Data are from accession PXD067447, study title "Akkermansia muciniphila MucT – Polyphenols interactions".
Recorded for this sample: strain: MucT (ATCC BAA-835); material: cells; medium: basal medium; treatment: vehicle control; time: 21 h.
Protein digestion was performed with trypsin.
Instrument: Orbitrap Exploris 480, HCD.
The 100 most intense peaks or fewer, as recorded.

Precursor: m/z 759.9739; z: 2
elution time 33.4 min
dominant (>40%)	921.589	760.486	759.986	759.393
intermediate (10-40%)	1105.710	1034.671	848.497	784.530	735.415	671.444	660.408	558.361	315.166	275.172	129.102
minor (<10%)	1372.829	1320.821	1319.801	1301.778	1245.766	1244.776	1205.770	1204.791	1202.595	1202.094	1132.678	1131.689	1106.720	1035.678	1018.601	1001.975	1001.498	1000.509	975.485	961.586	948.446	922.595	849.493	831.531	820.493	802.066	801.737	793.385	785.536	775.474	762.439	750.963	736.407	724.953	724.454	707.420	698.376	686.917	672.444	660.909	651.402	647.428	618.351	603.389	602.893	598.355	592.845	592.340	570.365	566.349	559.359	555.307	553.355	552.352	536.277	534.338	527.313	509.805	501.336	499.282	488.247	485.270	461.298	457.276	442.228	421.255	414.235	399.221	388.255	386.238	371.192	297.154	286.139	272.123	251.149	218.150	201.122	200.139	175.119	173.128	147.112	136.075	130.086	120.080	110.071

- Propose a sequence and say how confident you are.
  AKDVALHIIGLLGAK (99%)

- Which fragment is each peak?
  imm. H	110.071
y1-H2O	129.102
y1-NH3	130.086
y1	147.112
b2	200.139
y2-NH3	201.122
y2	218.150
LH internal	251.149
y3	275.172
DVA internal	286.139
b3-H2O	297.154
b3	315.166
a4	386.238
y4	388.255
DVAL internal	399.221
b4	414.235
VALH internal	421.255
a5	457.276
y9²⁺	461.298
b5	485.270
y5	501.336
b10²⁺	509.805
y11²⁺	553.355
y6	558.361
b11²⁺	566.349
a6	570.365
b6	598.355
y12²⁺	602.893
b13²⁺	651.402
y13²⁺	660.408
y13²⁺ iso1	660.909
y7	671.444
y7 iso1	672.444
b14²⁺	686.917
a7	707.420
y14²⁺	724.454
y14²⁺ iso1	724.953
b7	735.415
precursor-H2O²⁺	750.963
y8	784.530
y8 iso1	785.536
b8	848.497
b8 iso1	849.493
y9	921.589
y9 iso1	922.595
b9	961.586
b10	1018.601
y10	1034.671
y10 iso1	1035.678
y11	1105.710
y11 iso1	1106.720
b11	1131.689
b12	1244.776
y13	1319.801
b14	1372.829

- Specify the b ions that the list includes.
  b2, b3, b4, b5, b6, b7, b8, b9, b10, b11, b12, b13 and b14.